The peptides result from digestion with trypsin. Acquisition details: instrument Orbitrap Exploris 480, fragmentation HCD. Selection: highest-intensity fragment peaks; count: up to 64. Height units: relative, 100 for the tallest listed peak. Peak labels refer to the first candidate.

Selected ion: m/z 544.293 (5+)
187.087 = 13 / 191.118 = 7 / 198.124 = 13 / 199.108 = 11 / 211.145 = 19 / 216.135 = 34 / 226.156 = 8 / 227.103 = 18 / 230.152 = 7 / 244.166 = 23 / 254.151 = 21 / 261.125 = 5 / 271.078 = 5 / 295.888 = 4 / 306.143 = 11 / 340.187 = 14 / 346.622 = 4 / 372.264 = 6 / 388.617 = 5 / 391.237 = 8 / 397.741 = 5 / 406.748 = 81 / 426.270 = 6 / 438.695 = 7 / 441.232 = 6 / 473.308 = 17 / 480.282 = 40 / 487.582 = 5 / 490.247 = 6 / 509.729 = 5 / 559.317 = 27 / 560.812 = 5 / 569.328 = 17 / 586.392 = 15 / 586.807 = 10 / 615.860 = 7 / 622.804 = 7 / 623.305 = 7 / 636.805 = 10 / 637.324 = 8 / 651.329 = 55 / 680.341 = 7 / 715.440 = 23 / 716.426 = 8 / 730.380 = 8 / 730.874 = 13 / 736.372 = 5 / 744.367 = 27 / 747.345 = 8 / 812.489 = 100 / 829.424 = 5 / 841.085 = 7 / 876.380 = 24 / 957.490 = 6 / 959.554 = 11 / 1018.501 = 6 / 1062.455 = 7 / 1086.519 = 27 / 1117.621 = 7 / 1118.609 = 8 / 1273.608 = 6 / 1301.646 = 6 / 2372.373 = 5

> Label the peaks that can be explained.
198.124 (b2-H2O), 199.108 (b2-NH3), 211.145 (int(PL)), 216.135 (b2), 226.156 (y2-H2O), 227.103 (int(PE)), 230.152 (int(TK)), 244.166 (y2), 306.143 (int(SAF)), 340.187 (int(PEI)), 372.264 (y3), 397.741 (y7-H2O^2), 406.748 (y7^2), 426.270 (b4), 441.232 (int(PEIT)), 473.308 (y4), 480.282 (y8^2), 559.317 (y10^2), 569.328 (int(PEITK)), 586.392 (y5), 586.807 (b11^2), 615.860 (y11^2), 651.329 (b12^2), 715.440 (y6), 744.367 (b13^2), 812.489 (y7), 959.554 (y8), 1117.621 (y10), 1301.646 (b12)

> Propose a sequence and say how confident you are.
SKPLPSPHAEQEWISAFPEITKPK
Match confidence: 99%

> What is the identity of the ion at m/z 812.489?
The m/z 812.489 peak is y7, meaning the last 7 residues (PEITKPK), charge 1+.